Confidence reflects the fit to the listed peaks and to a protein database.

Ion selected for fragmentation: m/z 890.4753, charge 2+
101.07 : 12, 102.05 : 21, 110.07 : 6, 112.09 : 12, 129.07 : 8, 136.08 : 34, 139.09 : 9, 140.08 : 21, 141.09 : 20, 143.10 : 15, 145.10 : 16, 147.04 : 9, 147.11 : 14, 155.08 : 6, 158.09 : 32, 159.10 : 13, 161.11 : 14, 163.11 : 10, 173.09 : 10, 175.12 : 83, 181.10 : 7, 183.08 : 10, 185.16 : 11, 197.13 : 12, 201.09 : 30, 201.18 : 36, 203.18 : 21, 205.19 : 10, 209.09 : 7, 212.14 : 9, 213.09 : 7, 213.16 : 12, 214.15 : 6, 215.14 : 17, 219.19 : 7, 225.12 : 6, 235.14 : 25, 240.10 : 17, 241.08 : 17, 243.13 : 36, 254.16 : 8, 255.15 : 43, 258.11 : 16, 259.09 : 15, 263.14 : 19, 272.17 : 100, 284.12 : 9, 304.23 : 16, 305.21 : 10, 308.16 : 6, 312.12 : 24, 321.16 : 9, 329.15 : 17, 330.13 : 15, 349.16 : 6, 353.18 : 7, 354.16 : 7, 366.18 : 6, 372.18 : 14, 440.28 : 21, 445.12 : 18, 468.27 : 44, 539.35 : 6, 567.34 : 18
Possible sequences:
1. (+304.21)-YVLEEAEQLEPR - 90%
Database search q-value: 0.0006
Residues the ladder does not order: L3-E10
Fragment ions: 101.07: Q immonium; 102.05: E immonium; 112.09: R-NH3 immonium; 136.08: Y immonium; 158.09: y1-NH3; 175.12: y1; 254.16: y2-H2O; 255.15: y2-NH3; 272.17: y2; 305.21: whole tag; 312.12: int. EEA-H2O; 329.15: int. AEQ; 330.13: int. EEA; 354.16: int. LEE-H2O; 372.18: int. LEE; 440.28: a1; 468.27: b1; 539.35: a2; 567.34: b2

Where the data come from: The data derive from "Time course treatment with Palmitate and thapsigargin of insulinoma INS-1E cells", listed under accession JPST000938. The sample was obtained from Rattus rattus. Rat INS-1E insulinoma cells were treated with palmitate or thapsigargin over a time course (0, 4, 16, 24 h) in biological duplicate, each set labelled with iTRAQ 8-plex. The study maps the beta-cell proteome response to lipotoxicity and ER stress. The sample: material: INS-1E insulinoma cells; strain: INS-1E. The digesting enzyme was trypsin. Which instrument and fragmentation? LTQ Orbitrap Velos and HCD.